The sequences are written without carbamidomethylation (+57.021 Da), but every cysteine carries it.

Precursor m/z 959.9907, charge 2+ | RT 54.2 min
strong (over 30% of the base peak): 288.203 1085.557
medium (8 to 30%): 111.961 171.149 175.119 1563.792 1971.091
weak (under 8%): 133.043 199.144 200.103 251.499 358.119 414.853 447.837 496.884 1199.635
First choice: VVSAGCFLPLSEQQDIR
Posterior probability: 90%
Could also be: nothing close
Modified residues: only the fixed ones
Precursor mass error: +2.6 ppm
Intensity explained: 72%
Backbone bonds with an ion: 4 of 16
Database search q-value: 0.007
Neutral mass: 1917.967 Da
Identified fragments: y9 1085.557, y2 288.203, y1 175.119, a2 171.149, b2 199.144, imm C(cam) 133.043

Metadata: Sample details: organism: Treponema pedis; material: cell pellet. The digestion used trypsin. Note that the instrument was Q Exactive.